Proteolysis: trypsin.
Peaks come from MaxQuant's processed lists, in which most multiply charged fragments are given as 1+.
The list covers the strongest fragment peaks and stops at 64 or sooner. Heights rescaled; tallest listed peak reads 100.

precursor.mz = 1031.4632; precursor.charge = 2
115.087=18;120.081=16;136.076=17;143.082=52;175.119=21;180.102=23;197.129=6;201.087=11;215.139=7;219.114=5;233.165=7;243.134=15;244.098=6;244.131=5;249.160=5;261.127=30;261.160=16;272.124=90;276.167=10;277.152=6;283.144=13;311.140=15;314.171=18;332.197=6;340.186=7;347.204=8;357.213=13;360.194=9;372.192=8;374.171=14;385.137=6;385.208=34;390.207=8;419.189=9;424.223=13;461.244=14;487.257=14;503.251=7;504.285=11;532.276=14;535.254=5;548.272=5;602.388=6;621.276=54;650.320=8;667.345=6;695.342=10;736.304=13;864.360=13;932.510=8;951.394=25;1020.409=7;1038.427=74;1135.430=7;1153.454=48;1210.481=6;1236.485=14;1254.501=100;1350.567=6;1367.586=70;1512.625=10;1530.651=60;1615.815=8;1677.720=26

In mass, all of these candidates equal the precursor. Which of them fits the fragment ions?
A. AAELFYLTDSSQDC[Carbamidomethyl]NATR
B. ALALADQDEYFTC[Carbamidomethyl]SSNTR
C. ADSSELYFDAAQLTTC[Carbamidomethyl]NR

Choice A, AAELFYLTDSSQDC[Carbamidomethyl]NATR. Matches (b and y ions) = 19 for A, 3 for B and 1 for C.

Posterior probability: 99%
Fragment matches:
175.119  y1
276.167  y2
347.204  y3
461.244  y4
621.276  y5
736.304  y6
864.360  y7
951.394  y8
1038.427  y9
1153.454  y10
1254.501  y11
1367.586  y12
1530.651  y13
1677.720  y14
143.082  b2
272.124  b3
385.208  b4
532.276  b5
695.342  b6
1020.409  y9-H2O
1236.485  y11-H2O
1350.567  y12-NH3
115.087  a2
244.131  a3
357.213  a4
504.285  a5
667.345  a6
197.129  internal-LT-H2O
201.087  internal-AE
215.139  internal-LT
233.165  internal-LF-CO
243.134  internal-EL
249.160  internal-YL-CO
261.160  internal-LF
277.152  internal-YL
283.144  internal-FY-CO
311.140  internal-FY
314.171  internal-AEL
424.223  internal-LFY
120.081  imm F
136.076  imm Y